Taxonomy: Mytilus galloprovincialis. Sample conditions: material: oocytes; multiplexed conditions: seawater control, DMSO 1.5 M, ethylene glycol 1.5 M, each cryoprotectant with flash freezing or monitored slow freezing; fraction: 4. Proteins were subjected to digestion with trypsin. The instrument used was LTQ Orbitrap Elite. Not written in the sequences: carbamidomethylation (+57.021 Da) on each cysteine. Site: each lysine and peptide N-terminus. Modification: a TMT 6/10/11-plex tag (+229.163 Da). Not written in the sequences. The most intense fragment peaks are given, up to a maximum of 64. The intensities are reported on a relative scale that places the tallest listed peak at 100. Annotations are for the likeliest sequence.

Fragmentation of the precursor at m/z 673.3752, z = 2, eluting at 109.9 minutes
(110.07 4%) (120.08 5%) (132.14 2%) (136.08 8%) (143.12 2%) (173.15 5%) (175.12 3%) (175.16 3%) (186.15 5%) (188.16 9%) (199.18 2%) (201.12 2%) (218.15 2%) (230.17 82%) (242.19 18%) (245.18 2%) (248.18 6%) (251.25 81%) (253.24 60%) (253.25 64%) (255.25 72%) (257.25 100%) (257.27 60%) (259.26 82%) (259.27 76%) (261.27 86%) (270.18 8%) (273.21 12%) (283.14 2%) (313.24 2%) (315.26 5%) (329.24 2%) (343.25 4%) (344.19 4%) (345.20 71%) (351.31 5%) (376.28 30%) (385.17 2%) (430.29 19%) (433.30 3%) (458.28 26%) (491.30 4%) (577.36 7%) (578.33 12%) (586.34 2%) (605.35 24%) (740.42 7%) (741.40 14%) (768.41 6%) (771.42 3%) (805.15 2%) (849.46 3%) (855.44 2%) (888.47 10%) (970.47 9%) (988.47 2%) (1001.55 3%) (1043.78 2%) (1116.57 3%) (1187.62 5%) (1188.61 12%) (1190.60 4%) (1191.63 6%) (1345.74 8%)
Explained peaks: 230.17 is whole tag | 345.20 is b1 | 376.28 is y1 | 458.28 is b2 | 605.35 is b3 | 430.29 is a2 | 741.40 is y4 | 578.33 is y3 | 888.47 is y5 | 970.47 is b6 | 1345.74 is precursor | 136.08 is immonium Y | 740.42 is a4 | 577.36 is a3 | 768.41 is b4 | 120.08 is immonium F | 491.30 is y2 | 1001.55 is y6 | 855.44 is b5
Proposed peptides: {"DIFYSDK": "very high"}
Modifications: only the fixed ones
Molecular formula: C57[13C]8H98N10[15N]2O18
Calculated monoisotopic mass: 1344.7331 Da
Precursor mass error: +2.0 ppm
Source protein: Cyclin-dependent kinases regulatory subunit (MGAL_10B094155, A0A8B6DGS2)
Protein positions: 6-12
Species: Mytilus galloprovincialis
Order not fixed by the main ion series: none